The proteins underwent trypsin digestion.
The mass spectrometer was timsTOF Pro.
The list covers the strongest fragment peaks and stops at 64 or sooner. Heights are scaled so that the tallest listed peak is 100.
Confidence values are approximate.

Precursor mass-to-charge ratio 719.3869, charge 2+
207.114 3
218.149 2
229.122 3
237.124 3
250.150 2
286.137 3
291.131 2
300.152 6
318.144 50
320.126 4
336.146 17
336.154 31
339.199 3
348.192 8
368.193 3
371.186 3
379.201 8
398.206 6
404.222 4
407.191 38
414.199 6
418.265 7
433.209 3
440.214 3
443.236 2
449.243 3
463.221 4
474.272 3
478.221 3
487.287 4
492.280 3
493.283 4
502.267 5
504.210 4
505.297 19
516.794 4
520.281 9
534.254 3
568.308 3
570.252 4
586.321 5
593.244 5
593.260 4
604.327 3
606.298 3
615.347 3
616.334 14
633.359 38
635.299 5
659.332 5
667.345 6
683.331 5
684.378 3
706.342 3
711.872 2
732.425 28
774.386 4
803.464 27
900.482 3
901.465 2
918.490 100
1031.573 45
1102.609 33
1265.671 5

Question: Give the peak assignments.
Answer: 218.149 = y2, 286.137 = int(N[Deamidated]AV), 300.152 = int(AIN[Deamidated]), 318.144 = b3-H2O, 336.154 = b3, 348.192 = int(YAI), 407.191 = b4, 414.199 = int(N[Deamidated]AVQ), 418.265 = y4, 463.221 = int(YAIN[Deamidated]), 487.287 = y5-H2O, 492.280 = a5, 502.267 = b5-H2O, 505.297 = y5, 520.281 = b5, 615.347 = y6-H2O, 616.334 = y6-NH3, 633.359 = y6, 635.299 = b6, 706.342 = b7, 732.425 = y7, 803.464 = y8, 900.482 = y9-H2O, 901.465 = y9-NH3, 918.490 = y9, 1031.573 = y10, 1102.609 = y11, 1265.671 = y12

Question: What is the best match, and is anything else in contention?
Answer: ATYAIN[Deamidated]AVQSSLAK, almost certain, 99%

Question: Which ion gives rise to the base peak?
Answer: m/z 918.490 is due to y9, that is, the last 9 residues (NAVQSSLAK), charge 1+.